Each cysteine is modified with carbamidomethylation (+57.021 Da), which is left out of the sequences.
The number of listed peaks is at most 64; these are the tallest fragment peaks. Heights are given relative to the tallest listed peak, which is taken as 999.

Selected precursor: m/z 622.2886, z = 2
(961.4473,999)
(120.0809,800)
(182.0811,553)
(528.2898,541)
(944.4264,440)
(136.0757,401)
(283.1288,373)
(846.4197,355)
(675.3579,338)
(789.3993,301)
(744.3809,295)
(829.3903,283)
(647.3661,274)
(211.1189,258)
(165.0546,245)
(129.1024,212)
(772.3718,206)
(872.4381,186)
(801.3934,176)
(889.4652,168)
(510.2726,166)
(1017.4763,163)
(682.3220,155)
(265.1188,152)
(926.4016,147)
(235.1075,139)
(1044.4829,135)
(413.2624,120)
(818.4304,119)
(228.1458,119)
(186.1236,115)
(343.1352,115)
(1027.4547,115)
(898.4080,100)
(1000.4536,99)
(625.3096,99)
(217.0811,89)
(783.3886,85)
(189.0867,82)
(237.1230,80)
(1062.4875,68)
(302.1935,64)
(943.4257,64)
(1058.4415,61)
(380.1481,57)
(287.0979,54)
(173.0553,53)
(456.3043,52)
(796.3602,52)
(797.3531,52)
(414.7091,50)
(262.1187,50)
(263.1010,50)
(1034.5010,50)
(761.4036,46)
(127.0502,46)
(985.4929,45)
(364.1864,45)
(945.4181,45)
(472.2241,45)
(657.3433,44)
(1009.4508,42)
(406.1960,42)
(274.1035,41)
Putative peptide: ARGKDFNGDTY [0.99]
Modifications: none
Mass error: -0.2 ppm
Share of listed intensity explained: 72%
Bonds covered: 8 of 10
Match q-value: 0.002
Protein match: Putative 2C-like protein phosphatase (PA4673.14, C6JW52)
Position in protein: 55-65
Marked peaks: 182.0811: y1 +Y, 283.1288: y2 +T, 228.1458: b2 +AR, 413.2624: b4 +GK, 528.2898: b5 +D, 675.3579: b6 +F, 789.3993: b7 +N, 846.4197: b8 +G, 961.4473: b9 +D, 1062.4875: b10 +T, 265.1188: y2-18, 380.1481: y3-18, 211.1189: b2-17, 510.2726: b5-18, 657.3433: b6-18, 772.3718: b7-17, 829.3903: b8-17, 414.7091: b8-18^2+, 944.4264: b9-17, 472.2241: b9-18^2+, 1044.4829: b10-18, 647.3661: a6, 761.4036: a7, 818.4304: a8, 1034.5010: a10, 173.0553: internal-GD, 186.1236: internal-GK, 189.0867: internal-DT-28, 217.0811: internal-DT, 235.1075: internal-DF-28, 262.1187: internal-FN, 263.1010: internal-DF, 274.1035: internal-GDT, 287.0979: internal-NGD, 120.0809: F immonium, 136.0757: Y immonium

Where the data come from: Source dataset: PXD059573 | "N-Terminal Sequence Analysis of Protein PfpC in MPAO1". Material from Pseudomonas aeruginosa PAO1 was analysed. Experimental condition: strain: MPAO1; extract: in-gel protease digest. Proteins were cut into peptides with chymotrypsin. The mass spectrometer used for acquisition was Q Exactive HF.